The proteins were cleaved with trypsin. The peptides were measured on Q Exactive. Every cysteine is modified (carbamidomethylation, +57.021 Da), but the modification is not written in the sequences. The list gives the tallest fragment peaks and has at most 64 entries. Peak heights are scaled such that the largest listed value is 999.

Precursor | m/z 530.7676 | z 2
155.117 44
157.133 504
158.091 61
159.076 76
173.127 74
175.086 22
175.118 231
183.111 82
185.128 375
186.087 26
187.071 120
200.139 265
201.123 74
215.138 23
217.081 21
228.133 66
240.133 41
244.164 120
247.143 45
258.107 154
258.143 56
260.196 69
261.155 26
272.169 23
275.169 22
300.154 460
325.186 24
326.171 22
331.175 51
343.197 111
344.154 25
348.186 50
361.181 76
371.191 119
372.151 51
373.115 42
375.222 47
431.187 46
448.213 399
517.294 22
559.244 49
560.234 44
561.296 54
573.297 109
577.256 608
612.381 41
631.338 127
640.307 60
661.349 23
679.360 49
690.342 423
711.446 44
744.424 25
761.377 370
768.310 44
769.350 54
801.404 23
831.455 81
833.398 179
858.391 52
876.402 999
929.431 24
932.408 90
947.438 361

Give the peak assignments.
| m/z | ion |
|---|---|
| 175.118 | y1 +R |
| 361.181 | y3 +GE |
| 448.213 | y4 +S |
| 577.256 | y5 +E |
| 690.342 | y6 +L |
| 761.377 | y7 +A |
| 876.402 | y8 +D |
| 947.438 | y9 +A |
| 185.128 | b2 +LA |
| 300.154 | b3 +D |
| 371.191 | b4 +A |
| 158.091 | y1-NH3 |
| 344.154 | y3-NH3 |
| 431.187 | y4-NH3 |
| 559.244 | y5-H2O |
| 560.234 | y5-NH3 |
| 858.391 | y8-H2O |
| 929.431 | y9-H2O |
| 157.133 | a2 |
| 343.197 | a4 |
| 159.076 | internal AD-CO |
| 187.071 | internal AD |
| 217.081 | internal ES |
| 258.107 | internal ADA |

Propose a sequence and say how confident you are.
LADALESGER, confident

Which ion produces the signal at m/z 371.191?
It is b4 at m/z 371.191: the first 4 residues (LADA), charge 1+.

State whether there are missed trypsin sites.
None were missed.

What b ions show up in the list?
b2, b3 and b4.